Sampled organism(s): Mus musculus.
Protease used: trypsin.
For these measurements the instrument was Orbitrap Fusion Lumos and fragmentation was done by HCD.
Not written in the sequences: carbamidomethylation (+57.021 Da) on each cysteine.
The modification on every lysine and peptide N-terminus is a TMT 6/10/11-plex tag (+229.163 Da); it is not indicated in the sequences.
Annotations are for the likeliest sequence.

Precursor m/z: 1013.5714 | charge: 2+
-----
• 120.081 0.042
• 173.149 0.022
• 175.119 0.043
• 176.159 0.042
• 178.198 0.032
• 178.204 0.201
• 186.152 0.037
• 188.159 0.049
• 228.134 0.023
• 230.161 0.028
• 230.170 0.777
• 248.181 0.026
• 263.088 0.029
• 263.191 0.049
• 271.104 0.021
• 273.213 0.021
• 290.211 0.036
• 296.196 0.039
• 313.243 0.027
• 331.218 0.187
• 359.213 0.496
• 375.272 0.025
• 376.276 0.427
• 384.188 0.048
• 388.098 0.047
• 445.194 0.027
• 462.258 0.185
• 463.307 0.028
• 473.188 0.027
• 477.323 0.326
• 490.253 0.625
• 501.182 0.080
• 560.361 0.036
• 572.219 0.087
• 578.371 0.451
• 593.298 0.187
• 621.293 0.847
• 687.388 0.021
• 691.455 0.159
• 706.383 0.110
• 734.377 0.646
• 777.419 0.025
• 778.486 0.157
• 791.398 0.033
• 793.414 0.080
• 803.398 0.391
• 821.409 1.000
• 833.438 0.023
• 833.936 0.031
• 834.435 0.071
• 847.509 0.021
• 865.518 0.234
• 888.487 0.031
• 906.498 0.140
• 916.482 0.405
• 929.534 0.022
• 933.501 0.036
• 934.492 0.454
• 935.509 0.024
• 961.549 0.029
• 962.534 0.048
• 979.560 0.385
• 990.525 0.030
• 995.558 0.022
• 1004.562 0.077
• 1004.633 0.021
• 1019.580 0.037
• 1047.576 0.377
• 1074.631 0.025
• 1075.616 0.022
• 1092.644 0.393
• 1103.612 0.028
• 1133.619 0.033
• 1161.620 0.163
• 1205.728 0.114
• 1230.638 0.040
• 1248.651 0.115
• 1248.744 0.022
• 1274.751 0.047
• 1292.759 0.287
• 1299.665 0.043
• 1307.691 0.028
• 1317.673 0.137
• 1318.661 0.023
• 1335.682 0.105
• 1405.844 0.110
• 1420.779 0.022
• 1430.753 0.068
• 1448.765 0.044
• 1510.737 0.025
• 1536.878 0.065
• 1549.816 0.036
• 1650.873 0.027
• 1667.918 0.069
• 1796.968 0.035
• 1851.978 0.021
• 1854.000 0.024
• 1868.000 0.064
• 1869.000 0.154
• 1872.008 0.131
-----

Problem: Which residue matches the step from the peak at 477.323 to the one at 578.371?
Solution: Spacing 101.048 -> threonine (T), residue mass 101.048.

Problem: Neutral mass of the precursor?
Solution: Take the m/z, subtract 1.00728, multiply what remains by 2, and you get 2025.128 Da.

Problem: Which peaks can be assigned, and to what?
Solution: {"228.13": "int IN", "230.17": "intact tag", "263.09": "int MM", "331.22": "a1", "359.21": "b1", "376.28": "y1", "462.26": "a2", "477.32": "y2", "490.25": "b2", "560.36": "y3-H2O", "578.37": "y3", "593.30": "a3", "621.29": "b3", "691.46": "y4", "706.38": "a4", "734.38": "b4", "778.49": "y5", "793.41": "a5", "803.40": "b5-H2O", "821.41": "b5", "847.51": "y6-H2O", "865.52": "y6", "906.50": "a6", "916.48": "b6-H2O", "934.49": "b6", "961.55": "y7-H2O", "962.53": "y7-NH3", "979.56": "y7", "1004.56": "precursor-H2O 2+", "1019.58": "a7", "1047.58": "b7", "1074.63": "y8-H2O", "1075.62": "y8-NH3", "1092.64": "y8", "1133.62": "a8", "1161.62": "b8", "1205.73": "y9", "1230.64": "b9-H2O", "1248.65": "b9", "1274.75": "y10-H2O", "1292.76": "y10", "1307.69": "a10", "1317.67": "b10-H2O", "1318.66": "b10-NH3", "1335.68": "b10", "1405.84": "y11", "1420.78": "a11", "1430.75": "b11-H2O", "1448.77": "b11", "1536.88": "y12", "1549.82": "b12", "1650.87": "b13", "1667.92": "y13"}

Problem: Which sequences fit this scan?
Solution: EMMLSIINSSITTK
Posterior probability: 99%